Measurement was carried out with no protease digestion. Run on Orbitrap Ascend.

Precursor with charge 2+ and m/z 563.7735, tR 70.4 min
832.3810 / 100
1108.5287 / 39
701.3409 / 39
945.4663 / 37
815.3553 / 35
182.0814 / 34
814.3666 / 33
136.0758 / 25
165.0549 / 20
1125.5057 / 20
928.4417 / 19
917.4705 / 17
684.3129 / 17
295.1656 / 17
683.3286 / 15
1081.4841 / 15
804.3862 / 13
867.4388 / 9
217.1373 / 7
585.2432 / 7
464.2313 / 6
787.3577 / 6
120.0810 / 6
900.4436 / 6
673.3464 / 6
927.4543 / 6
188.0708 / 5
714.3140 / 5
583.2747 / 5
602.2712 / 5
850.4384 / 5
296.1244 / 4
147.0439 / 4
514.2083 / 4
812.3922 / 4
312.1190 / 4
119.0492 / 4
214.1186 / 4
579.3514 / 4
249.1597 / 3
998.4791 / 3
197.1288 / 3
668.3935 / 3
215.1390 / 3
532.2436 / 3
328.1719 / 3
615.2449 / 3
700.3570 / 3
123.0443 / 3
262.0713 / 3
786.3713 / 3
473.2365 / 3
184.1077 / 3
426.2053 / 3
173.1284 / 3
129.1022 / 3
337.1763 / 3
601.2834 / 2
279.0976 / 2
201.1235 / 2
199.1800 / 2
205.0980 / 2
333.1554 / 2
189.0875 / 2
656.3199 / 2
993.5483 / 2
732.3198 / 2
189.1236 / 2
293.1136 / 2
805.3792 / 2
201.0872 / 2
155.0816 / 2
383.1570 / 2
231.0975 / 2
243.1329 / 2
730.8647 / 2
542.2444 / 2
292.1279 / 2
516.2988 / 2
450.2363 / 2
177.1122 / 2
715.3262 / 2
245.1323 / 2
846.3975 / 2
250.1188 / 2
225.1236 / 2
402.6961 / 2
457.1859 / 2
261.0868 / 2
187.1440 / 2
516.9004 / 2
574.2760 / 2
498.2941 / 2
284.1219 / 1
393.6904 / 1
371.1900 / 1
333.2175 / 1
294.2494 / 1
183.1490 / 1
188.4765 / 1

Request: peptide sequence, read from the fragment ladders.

Charge 2+ and m/z 563.7735 put the neutral mass of the precursor at 1125.532 Da.

y ladder from the C-terminus, baseline water + proton = 19.018:
y1 182.0814: +163.0636 = Y
y2 295.1656: +113.0842 = L/I
y3 426.2053: +131.0397 = M
y? 867.4388: +441.2335 = a gap, left open
y? 998.4791: +131.0403 = M
Gap from the last y ion to MH+: 128.06 = Q

b series | from N-terminus | start H+ (1.007):
b? 602.2712: +601.2639 = a gap, left open
b? 701.3409: +99.0697 = V
b? 832.3810: +131.0401 = M
b? 945.4663: +113.0853 = L/I
From: last b ion; to: whole peptide (MH+ - H2O); difference: 163.06 = Y

Across the two ladders, b 602.2712 to the complement of y 867.4388: 342.16 = a gap that fits R + W (order open)

The steps fix QM[342.16 Da]VMLY, where a mass stands for residues that they leave open. Read L as L or I.

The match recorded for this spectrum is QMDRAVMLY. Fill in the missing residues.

- DRA: calculated 342.165, observed 342.16
The peptide's calculated mass is 1125.531 Da.

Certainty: 0.99
Marked peaks: 136.0758: imm(Y), 182.0814: y1, 217.1373: internal-ML-CO, 245.1323: internal-ML, 295.1656: y2, 426.2053: y3, 464.2313: b8-H2O 2+, 473.2365: b8 2+, 514.2083: b4-NH3, 574.2760: a5, 585.2432: b5-NH3, 602.2712: b5, 673.3464: a6, 683.3286: b6-H2O, 684.3129: b6-NH3, 701.3409: b6, 804.3862: a7, 814.3666: b7-H2O, 815.3553: b7-NH3, 832.3810: b7, 867.4388: y7, 917.4705: a8, 927.4543: b8-H2O, 928.4417: b8-NH3, 945.4663: b8, 998.4791: y8